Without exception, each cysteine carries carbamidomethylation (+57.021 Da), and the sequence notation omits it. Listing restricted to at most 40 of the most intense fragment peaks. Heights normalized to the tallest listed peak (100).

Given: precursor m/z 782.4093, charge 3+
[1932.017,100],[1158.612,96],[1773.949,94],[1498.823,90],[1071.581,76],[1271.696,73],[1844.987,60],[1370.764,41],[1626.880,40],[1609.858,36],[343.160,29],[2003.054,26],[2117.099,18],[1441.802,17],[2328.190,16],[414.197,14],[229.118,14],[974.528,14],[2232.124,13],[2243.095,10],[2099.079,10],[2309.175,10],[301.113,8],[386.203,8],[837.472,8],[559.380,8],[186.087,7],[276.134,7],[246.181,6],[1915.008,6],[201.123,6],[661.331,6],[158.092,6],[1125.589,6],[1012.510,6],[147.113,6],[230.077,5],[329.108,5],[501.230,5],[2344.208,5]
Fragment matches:
y1 +K: 147.113
y2 +V: 246.181
y5 +SLL: 559.380
y7 +YD: 837.472
y8 +H: 974.528
y9 +P: 1071.581
y10 +S: 1158.612
y11 +I: 1271.696
y12 +V: 1370.764
y13 +A: 1441.802
y14 +G: 1498.823
y15 +Q: 1626.880
y16 +F: 1773.949
y17 +A: 1844.987
y18 +S: 1932.017
y19 +A: 2003.054
y20 +N: 2117.099
y21 +D: 2232.124
b2 +LD: 229.118
b3 +N: 343.160
b4 +A: 414.197
b5 +S: 501.230
y15-NH3: 1609.858
y18-NH3: 1915.008
y20-H2O: 2099.079
a2: 201.123
a4: 386.203
internal NA-CO: 158.092
internal NA: 186.087
internal DN: 230.077
internal FQ: 276.134
internal DNA: 301.113
Ranking:
1. LDNASAFQGAVISPHYDSLLVK (firm)
PTMs: none
Precursor mass error: -0.1 ppm
Intensity explained: 94%

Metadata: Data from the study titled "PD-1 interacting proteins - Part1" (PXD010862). This sample is of Mus musculus origin. Experimental condition: material: CD4+ effector T cells; extract: Strep-Tactin affinity purification of PD-1 complexes. The digesting enzyme was trypsin. Measurements were performed with Orbitrap Fusion Lumos as the instrument. Processing: isotope clusters collapsed and converted to charge 1; other peaks left as measured.